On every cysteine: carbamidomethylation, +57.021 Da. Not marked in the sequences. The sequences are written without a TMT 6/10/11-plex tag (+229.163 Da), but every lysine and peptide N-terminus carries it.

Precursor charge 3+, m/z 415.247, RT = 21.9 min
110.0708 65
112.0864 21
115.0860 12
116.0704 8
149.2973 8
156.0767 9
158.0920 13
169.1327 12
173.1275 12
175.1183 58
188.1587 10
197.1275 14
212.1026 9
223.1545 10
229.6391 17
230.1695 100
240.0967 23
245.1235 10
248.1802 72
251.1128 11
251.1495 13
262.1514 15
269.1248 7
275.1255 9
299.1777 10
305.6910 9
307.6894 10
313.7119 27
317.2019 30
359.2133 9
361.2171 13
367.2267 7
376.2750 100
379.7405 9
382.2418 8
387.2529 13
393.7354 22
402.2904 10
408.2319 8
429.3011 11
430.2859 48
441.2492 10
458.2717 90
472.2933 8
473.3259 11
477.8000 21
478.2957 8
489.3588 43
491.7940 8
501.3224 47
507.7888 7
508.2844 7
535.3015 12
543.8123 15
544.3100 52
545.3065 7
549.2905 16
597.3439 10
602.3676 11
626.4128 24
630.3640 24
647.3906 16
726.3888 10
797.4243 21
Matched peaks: 175.1183 -> y1 +R, 262.1514 -> y2 +S, 361.2171 -> y3 +V, 458.2717 -> y4 +P, 229.6391 -> y4 2+, 307.6894 -> y5 2+ +R, 317.2019 -> b1 +S, 430.2859 -> b2 +L, 501.3224 -> b3 +A, 630.3640 -> b4 +E, 393.7354 -> b5 2+ +R, 491.7940 -> b7 2+ +PV, 158.0920 -> y1-NH3, 245.1235 -> y2-NH3, 441.2492 -> y4-NH3, 597.3439 -> y5-NH3, 299.1777 -> y5-NH3 2+, 726.3888 -> y6-NH3, 797.4243 -> y7-NH3, 402.2904 -> a2, 473.3259 -> a3, 602.3676 -> a4, 112.0864 -> R-NH3 immonium, 230.1695 -> whole tag
Potential peptides:
  SLAERPVSR - 99%
Elemental formula: C50[13C]4H95N16[15N]O16
Theoretical neutral mass: 1242.7247 Da
Explained intensity: 46%
Backbone bonds with an ion: 8 of 8
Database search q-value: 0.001
Source protein: Nucleolar pre-ribosomal-associated protein 1 (Urb1, Q571H0)
Position in protein: 2106-2114

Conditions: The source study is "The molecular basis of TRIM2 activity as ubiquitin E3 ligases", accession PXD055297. Species in the dataset: Homo sapiens and Mus musculus. Sample details: method: TMT isobaric labelling, high pH reversed-phase fractionation, nanoLC-MS/MS DDA; fraction: fraction 7. Proteolysis was carried out with trypsin. The data were collected using HCD fragmentation.